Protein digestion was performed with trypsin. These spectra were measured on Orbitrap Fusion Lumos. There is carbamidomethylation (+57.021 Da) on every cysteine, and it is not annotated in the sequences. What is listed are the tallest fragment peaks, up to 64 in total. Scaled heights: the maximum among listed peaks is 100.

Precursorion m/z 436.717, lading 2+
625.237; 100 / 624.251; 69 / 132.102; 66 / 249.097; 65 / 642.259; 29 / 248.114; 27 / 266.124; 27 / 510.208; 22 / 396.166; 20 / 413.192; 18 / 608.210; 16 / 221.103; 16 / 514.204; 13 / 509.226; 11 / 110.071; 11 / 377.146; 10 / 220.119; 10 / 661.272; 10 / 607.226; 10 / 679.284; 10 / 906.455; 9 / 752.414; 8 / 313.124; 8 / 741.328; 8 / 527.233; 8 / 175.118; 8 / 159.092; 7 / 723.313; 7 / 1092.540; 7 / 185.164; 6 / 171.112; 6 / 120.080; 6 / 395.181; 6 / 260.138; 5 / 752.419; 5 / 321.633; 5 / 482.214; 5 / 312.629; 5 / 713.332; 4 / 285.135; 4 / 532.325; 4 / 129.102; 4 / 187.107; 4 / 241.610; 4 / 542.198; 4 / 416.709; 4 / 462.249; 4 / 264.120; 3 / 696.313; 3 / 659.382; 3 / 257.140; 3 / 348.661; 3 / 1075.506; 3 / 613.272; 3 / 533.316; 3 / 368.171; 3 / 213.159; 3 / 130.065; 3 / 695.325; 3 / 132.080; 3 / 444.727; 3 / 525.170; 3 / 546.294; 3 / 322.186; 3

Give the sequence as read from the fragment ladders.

Charge 2+ and m/z 436.717 put the neutral mass of the precursor at 871.419 Da.

b ions: N-terminus first, starting mass one proton (1.007):
b2 266.124: +265.117 = a gap, perhaps H + Q
b3 413.192: +147.068 = F
b4 527.233: +114.041 = N
b5 642.259: +115.026 = D
b6 741.328: +99.069 = V
Subtracting water and the last b ion from MH+: 113.09 = L/I

That gives [gap 265.117]FNDVL; these steps do not settle the rest. Each L may be isoleucine.

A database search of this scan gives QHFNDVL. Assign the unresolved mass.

The gap of 265.117 is QH, calculated 265.117.
The peptide's calculated mass is 871.419 Da.

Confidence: 0.99
Assignments:
  132.102 y_1
  266.124 b_2
  413.192 b_3
  527.233 b_4
  264.120 b_4++
  642.259 b_5
  321.633 b_5++
  741.328 b_6
  213.159 y_2-H2O
  248.114 b_2-H2O
  249.097 b_2-NH3
  395.181 b_3-H2O
  396.166 b_3-NH3
  509.226 b_4-H2O
  510.208 b_4-NH3
  624.251 b_5-H2O
  625.237 b_5-NH3
  312.629 b_5-H2O++
  313.124 b_5-NH3++
  723.313 b_6-H2O
  713.332 a_6
  257.140 int(HF-CO)
  285.135 int(HF)
  377.146 int(FND)
  514.204 int(HFND)
  110.071 immonium H
  120.080 immonium F